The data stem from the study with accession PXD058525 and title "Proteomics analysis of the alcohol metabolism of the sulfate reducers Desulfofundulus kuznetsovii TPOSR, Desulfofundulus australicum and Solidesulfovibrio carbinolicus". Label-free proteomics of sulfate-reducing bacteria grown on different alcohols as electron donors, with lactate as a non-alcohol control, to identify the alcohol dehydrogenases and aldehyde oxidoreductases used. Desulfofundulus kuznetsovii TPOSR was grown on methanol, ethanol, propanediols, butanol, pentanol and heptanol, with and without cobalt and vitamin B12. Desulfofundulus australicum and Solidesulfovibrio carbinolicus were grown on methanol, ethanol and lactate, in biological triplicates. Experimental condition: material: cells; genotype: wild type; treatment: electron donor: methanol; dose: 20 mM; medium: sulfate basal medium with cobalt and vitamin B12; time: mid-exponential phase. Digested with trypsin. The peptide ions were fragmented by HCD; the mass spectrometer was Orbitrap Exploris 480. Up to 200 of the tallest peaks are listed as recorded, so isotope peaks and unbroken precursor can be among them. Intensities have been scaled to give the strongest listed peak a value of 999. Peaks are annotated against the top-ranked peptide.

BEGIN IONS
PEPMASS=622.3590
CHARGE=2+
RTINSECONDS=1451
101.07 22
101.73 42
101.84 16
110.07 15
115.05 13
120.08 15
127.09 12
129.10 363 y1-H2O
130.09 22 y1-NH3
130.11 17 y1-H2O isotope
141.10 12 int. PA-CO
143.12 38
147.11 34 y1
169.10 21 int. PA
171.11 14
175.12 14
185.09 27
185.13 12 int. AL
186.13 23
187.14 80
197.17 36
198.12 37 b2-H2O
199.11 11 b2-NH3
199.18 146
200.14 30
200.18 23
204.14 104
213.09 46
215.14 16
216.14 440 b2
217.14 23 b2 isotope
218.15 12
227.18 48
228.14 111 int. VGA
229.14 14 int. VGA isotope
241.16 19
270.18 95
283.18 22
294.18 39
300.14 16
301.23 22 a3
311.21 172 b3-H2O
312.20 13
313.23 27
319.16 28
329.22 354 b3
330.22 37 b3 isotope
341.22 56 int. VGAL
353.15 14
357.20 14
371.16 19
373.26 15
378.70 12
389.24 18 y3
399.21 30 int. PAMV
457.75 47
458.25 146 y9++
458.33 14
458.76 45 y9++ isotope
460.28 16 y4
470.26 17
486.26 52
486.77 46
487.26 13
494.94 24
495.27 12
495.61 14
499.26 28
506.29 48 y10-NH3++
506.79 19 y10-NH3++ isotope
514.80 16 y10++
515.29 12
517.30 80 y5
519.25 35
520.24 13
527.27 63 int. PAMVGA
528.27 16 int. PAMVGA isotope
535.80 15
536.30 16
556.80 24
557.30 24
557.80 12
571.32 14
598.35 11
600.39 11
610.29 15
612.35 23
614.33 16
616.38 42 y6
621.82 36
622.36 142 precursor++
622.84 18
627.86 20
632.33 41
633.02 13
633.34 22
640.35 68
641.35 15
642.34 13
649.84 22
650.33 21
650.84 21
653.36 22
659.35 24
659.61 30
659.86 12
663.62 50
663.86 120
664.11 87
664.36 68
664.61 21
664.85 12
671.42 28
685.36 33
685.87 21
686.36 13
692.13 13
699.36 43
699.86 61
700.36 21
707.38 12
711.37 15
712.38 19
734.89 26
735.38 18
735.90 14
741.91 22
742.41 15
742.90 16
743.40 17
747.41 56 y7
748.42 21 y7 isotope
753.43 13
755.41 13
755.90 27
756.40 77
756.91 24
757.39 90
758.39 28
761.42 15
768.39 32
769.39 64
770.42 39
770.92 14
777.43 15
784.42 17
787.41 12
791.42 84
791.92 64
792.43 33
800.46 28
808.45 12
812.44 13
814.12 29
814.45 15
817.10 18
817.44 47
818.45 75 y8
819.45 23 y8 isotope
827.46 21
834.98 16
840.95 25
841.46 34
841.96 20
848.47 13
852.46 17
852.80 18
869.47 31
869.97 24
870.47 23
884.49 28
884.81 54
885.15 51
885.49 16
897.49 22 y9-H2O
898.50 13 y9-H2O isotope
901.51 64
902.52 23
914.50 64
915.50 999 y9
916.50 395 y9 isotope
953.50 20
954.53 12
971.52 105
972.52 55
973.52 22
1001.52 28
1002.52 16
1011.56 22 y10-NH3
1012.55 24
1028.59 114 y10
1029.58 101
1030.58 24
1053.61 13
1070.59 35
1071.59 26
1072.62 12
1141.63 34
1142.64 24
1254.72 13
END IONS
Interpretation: SKIPAMVGALEK (confidence 0.99)
Mods: none
Precursor error: +2.3 ppm
Share of listed intensity explained: 47%
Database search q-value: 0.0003
From protein: Glycolate oxidase subunit GlcD (C3Y92_09510, A0A4P6HL93)
Measured neutral mass: 1242.703 Da
Residues the ladder does not order: S1-K2, L10-E11
Further peaks fit a co-eluting peptide: TIQTEANLVVR [z=2] - 175.12 = y1, 215.14 = b2, 373.26 = y3, 600.39 = y5, 800.46 = y7, 901.51 = y8, 1029.58 = y9